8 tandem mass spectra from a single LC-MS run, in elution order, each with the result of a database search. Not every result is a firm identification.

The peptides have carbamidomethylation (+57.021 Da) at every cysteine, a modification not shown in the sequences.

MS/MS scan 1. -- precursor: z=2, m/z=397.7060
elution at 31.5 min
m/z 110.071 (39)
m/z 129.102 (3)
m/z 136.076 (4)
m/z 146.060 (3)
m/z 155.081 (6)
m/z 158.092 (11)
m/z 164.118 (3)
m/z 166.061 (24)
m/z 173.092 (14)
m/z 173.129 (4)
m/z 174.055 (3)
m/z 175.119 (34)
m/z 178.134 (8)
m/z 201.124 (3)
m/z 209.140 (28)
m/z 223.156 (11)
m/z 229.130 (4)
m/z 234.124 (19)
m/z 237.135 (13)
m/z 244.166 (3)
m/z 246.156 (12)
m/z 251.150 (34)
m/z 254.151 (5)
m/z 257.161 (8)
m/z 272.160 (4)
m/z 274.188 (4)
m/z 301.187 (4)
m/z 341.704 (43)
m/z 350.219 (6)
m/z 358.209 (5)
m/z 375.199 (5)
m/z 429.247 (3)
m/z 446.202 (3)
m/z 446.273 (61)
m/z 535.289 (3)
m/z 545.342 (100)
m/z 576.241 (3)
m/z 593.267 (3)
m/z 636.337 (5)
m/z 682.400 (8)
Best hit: GTTSFGPK
Posterior probability: 0.90
Monoisotopic mass: 793.3970 Da; Precursor neutral mass: 793.397 Da
Fragment matches: y1-18 129.102, y2 244.166, y3 301.187, y5 535.289, y6 636.337
Further peaks fit a co-eluting peptide: IHVATVR (2+, m/z 398.25): y1 175.119, b2 251.150, y2 274.188, b3 350.219, y4 446.273, y5 545.342, y6 682.400

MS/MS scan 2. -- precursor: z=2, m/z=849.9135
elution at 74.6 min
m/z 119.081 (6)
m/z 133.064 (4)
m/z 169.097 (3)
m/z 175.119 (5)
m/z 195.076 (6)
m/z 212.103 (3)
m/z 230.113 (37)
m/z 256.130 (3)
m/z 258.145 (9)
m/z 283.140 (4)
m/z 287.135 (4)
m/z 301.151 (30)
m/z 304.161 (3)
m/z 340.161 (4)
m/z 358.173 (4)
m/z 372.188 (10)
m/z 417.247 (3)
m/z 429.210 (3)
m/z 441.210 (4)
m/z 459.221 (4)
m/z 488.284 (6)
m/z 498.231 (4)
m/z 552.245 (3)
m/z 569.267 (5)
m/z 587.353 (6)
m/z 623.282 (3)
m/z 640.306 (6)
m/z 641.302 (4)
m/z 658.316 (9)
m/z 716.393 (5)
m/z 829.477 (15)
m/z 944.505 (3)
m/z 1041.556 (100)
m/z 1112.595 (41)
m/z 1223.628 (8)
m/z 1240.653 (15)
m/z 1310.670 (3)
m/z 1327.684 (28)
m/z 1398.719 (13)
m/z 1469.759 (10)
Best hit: SAPASSVAVELDGQEPAA
Posterior probability: 0.60
Lower-ranked matches: another sequence or form (prob. 0.40)
Precursor neutral mass: 1697.812 Da
Fragment matches: b3 256.130, y3 258.145
Further peaks fit a co-eluting peptide: TQAASQAPDLEVAIER (2+, m/z 849.94): y1 175.119, b2 230.113, b3 301.151, y2 304.161, b4 372.188, y3 417.247, b5 459.221, y4 488.284, y5 587.353, b7 658.316, y6 716.393, y7 829.477, y8 944.505, y9 1041.556, y10 1112.595, y11 1240.653, y12 1327.684, y13 1398.719, y14 1469.759

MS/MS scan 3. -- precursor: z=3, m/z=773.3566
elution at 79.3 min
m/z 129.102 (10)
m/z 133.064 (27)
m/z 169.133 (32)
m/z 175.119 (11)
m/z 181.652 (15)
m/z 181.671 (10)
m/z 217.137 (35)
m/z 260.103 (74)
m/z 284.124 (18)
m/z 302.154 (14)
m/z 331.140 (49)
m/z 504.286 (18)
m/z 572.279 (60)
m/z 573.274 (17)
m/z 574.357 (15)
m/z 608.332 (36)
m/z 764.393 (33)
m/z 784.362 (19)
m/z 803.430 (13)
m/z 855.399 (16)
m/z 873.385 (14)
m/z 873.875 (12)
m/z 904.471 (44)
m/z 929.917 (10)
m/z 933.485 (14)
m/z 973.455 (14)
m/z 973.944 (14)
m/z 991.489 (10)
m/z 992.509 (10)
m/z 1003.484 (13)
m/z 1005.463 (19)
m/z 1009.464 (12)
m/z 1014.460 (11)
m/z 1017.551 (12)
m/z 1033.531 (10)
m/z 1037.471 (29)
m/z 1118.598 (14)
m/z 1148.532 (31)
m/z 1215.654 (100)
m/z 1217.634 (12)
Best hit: IMGASITSDGFHM[Oxidation]VAPDPNGER
Posterior probability: 0.90
Monoisotopic mass: 2317.0467 Da; Precursor neutral mass: 2317.048 Da
Fragment matches: y1 175.119, a2 217.137, int(APD) 284.124, b3 302.154, y5 572.279, y7 784.362, y8 855.399, y16^2 873.385, y17^2 929.917, y18^2 973.455, y20^2 1037.471

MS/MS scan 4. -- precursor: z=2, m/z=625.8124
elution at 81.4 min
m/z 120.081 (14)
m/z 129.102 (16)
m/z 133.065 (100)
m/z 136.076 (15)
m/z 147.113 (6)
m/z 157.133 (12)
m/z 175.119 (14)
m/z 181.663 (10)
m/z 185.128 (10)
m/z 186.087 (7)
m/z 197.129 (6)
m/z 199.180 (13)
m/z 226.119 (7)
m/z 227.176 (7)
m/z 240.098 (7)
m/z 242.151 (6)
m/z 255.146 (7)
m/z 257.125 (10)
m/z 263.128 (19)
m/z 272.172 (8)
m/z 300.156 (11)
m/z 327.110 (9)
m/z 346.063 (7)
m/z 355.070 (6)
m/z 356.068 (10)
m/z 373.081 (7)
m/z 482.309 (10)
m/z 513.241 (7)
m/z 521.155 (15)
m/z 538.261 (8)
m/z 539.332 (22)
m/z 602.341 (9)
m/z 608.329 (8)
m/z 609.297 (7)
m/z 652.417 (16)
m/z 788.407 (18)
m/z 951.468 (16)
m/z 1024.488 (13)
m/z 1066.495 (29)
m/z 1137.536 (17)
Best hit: IADYGEWLQR
Posterior probability: 0.99
Monoisotopic mass: 1249.6091 Da; Precursor neutral mass: 1249.610 Da
Fragment matches: immonium Y 136.076, a2 157.133, y1 175.119, b2 185.128, b3 300.156, y4 602.341, y6 788.407, y7 951.468, y8 1066.495, y9 1137.536

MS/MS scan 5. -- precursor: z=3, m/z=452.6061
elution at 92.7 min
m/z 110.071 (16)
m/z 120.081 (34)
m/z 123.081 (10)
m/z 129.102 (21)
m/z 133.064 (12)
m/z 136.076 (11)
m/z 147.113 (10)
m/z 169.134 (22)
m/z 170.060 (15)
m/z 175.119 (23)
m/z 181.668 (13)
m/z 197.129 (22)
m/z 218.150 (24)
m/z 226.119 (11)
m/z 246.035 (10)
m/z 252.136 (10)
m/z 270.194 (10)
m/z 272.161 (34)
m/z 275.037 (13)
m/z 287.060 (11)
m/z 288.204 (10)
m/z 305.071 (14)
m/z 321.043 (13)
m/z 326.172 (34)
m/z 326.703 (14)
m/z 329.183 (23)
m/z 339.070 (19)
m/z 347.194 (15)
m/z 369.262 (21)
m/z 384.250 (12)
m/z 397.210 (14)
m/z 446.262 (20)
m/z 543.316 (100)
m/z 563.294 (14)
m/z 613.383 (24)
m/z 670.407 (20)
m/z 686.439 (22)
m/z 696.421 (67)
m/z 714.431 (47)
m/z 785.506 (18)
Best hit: LRVPFTVPVEAK
Posterior probability: 0.99
Monoisotopic mass: 1354.7973 Da; Precursor neutral mass: 1354.796 Da
Fragment matches: immonium F 120.081, y1-18 129.102, y1 147.113, int(VP-28) 169.134, int(VP) 197.129, y2 218.150, b2 270.194, y5^2 272.161, int(PVE) 326.172, y3-18 329.183, y3 347.194, b3 369.262, int(PVEA) 397.210, y4 446.262, y5 543.316, b5 613.383, a6 686.439, b6-18 696.421, b6 714.431

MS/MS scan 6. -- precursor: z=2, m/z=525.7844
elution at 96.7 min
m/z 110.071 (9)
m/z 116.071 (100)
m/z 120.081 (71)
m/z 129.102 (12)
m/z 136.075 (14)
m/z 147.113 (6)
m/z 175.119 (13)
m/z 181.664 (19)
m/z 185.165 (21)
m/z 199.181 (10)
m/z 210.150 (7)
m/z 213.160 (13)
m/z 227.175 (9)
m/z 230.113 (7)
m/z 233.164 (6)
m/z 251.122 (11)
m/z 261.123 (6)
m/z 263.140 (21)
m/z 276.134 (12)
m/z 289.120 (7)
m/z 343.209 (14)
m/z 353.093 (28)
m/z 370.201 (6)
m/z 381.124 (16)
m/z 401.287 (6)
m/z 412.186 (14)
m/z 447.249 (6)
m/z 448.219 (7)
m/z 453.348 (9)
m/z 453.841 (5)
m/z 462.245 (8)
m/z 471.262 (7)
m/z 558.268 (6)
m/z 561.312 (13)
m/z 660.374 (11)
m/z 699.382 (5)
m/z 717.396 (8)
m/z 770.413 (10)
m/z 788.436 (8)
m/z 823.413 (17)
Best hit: VIFQATGAFP
Posterior probability: 0.99
Monoisotopic mass: 1049.5546 Da; Precursor neutral mass: 1049.554 Da
Fragment matches: y1 116.071, immonium F 120.081, a2 185.165, b2 213.160, int(ATG) 230.113, y2 263.140, int(FQ) 276.134, int(FQAT) 448.219, b4-17 471.262, b6 660.374, b7-18 699.382, b7 717.396, b8-18 770.413, b8 788.436

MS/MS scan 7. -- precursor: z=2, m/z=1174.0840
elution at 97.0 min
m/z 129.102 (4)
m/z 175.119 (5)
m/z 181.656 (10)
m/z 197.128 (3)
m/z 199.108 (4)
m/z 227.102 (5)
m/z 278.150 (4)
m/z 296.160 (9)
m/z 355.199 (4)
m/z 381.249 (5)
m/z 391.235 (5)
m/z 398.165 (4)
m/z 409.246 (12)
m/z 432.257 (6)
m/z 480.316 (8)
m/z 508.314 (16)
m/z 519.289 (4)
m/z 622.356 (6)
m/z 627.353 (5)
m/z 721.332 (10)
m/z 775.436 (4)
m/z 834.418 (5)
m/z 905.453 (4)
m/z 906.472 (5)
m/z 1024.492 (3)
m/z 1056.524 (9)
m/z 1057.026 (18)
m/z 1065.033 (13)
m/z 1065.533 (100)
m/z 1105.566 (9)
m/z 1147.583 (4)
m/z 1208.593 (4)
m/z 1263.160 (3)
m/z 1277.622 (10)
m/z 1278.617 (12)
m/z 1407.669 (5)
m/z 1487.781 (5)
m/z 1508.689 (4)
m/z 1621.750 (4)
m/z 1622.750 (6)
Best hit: FAPPTLVNTEGDSLAICEASVR
Posterior probability: 0.90
Monoisotopic mass: 2346.1526 Da; Precursor neutral mass: 2346.153 Da
Fragment matches: y1 175.119, int(PPT-18) 278.150, int(PPT) 296.160, int(PPTL) 409.246, y4 432.257, int(PPTLV) 508.314, int(PPTLVN) 622.356, b6 627.353, y6 721.332, y7 834.418, y8 905.453, y20-17^2 1056.524, y20-17^2 13C 1057.026, y20^2 1065.033, y10 1105.566, y12 1277.622, y12 13C 1278.617, y15 1621.750, y15 13C 1622.750

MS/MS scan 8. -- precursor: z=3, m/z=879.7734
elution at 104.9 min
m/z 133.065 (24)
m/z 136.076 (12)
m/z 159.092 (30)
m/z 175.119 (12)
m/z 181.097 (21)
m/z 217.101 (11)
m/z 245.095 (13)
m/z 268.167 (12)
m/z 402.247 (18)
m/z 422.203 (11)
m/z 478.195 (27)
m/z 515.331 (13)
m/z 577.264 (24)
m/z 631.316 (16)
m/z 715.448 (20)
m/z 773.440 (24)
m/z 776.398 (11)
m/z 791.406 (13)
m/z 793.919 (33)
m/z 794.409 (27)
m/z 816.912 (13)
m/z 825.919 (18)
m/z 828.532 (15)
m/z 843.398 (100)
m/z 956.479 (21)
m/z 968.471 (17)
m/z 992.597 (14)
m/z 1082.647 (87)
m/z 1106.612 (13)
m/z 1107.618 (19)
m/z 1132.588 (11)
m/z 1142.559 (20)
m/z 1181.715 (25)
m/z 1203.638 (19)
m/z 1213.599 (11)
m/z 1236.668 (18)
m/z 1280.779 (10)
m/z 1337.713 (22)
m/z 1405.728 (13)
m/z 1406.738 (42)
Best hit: ALTVTTDPPVEGGWAWLPDEAQGAR
Posterior probability: 0.90
Monoisotopic mass: 2636.2871 Da; Precursor neutral mass: 2636.298 Da
Fragment matches: immonium W 159.092, y1 175.119, b3-18 268.167, y8^2 422.203, y6 631.316, y8 843.398, y9 956.479, y18^2 968.471, y10 1142.559, y11 1213.599
Further peaks fit a co-eluting peptide: DGYAAVVPVLPLSDTIK (2+, m/z 879.49): b5 478.195, b6 577.264, y7 773.440, y10 1082.647, y11 1181.715, y12 1280.779

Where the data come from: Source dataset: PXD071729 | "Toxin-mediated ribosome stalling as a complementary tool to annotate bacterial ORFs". The sample originates from Mycobacterium tuberculosis H37Rv. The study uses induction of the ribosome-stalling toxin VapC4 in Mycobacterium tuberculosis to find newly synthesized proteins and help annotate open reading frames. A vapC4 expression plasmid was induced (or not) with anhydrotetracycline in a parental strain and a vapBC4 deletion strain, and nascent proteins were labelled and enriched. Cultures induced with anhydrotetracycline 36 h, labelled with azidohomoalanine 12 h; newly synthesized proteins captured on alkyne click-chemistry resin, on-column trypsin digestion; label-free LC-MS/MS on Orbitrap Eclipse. Enzyme: trypsin. Instrument for these spectra: Orbitrap Eclipse.